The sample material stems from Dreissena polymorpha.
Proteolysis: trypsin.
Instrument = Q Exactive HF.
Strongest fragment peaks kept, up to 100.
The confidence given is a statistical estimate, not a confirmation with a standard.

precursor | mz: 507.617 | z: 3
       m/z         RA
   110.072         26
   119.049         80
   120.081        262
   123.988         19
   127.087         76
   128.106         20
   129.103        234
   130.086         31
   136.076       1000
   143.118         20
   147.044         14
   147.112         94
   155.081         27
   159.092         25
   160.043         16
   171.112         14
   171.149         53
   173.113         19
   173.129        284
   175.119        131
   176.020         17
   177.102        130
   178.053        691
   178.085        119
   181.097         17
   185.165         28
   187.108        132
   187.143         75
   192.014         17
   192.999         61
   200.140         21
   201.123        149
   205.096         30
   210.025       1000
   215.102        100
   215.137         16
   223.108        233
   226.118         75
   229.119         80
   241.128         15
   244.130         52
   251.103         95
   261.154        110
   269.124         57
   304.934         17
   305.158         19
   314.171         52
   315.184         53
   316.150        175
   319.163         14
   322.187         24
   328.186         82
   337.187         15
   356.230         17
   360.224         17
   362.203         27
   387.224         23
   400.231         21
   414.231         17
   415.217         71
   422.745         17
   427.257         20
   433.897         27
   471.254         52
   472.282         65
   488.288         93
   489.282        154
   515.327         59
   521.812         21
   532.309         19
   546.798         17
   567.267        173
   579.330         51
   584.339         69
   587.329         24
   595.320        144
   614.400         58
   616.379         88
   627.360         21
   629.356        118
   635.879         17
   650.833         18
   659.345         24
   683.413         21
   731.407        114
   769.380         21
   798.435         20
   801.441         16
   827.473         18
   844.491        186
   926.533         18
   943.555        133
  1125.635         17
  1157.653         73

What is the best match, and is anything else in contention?
YSIDVVLDKGAVNK, 99%

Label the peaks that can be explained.
129.103 y1-H2O
130.086 y1-NH3
136.076 imm(Y)
147.112 y1
223.108 a2
244.130 y2-NH3
251.103 b2
261.154 y2
314.171 internal-DVV
316.150 internal-SID
328.186 internal-IDV
356.230 internal-KGAV
360.224 y3
414.231 y4-NH3
415.217 internal-SIDV
422.745 y8++
427.257 internal-IDVV
471.254 y5-NH3
472.282 y9++
488.288 y5
521.812 y10++
579.330 y11++
616.379 y6
627.360 y12-NH3++
635.879 y12++
659.345 b6-H2O
731.407 y7
827.473 y8-NH3
844.491 y8
926.533 y9-NH3
943.555 y9
1157.653 y11